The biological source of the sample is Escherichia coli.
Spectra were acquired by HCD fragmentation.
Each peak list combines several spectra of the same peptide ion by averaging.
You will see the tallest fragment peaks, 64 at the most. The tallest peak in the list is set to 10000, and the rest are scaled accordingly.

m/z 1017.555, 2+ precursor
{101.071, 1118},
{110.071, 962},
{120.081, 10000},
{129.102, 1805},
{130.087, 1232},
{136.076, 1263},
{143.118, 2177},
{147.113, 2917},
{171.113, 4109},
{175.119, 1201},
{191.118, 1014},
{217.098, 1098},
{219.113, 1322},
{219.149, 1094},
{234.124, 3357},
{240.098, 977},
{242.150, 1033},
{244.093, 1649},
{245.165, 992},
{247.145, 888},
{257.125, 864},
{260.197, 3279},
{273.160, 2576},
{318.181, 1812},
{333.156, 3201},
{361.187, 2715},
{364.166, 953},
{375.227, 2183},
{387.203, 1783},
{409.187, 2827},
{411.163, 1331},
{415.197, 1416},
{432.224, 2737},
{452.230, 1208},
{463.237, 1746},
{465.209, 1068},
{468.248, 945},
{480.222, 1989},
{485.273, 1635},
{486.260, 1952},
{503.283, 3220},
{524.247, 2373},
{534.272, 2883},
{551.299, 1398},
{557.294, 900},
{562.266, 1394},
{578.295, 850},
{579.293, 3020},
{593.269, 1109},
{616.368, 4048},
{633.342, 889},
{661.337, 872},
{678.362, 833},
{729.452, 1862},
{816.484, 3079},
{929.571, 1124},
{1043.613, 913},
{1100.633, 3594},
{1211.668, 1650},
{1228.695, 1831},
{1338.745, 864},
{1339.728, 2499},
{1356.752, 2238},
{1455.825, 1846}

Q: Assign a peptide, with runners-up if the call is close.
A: VAFNFVQQGNLSLLQDIK (very high)

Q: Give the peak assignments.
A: Q immonium = 101.07 | F immonium = 120.08 | y1-H2O = 129.10 | y1-NH3 = 130.09 | a2 = 143.12 | y1 = 147.11 | b2 = 171.11 | int. AF-CO = 191.12 | int. AF = 219.11 | int. FV-CO = 219.15 | int. LQ = 242.15 | int. QD = 244.09 | int. FV = 247.15 | int. QQ = 257.13 | y2 = 260.20 | b3 = 318.18 | int. AFN = 333.16 | int. NFV = 361.19 | y3 = 375.23 | int. FNF = 409.19 | b4-NH3 = 415.20 | b4 = 432.22 | int. AFNF = 480.22 | y4-H2O = 485.27 | y4-NH3 = 486.26 | y4 = 503.28 | a5 = 551.30 | b5-NH3 = 562.27 | b5 = 579.29 | y5 = 616.37 | b6-NH3 = 661.34 | b6 = 678.36 | y6 = 729.45 | y7 = 816.48 | y8 = 929.57 | y9 = 1043.61 | y10 = 1100.63 | y11-NH3 = 1211.67 | y11 = 1228.70 | y12-H2O = 1338.75 | y12-NH3 = 1339.73 | y12 = 1356.75 | y13 = 1455.83

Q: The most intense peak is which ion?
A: m/z 120.081 is F immonium: the immonium ion of phenylalanine.

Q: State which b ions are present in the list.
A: b2, b3, b4, b5 and b6.

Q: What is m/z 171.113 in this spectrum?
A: The signal at m/z 171.113 is annotated b2: the first 2 residues (VA), charge 1+.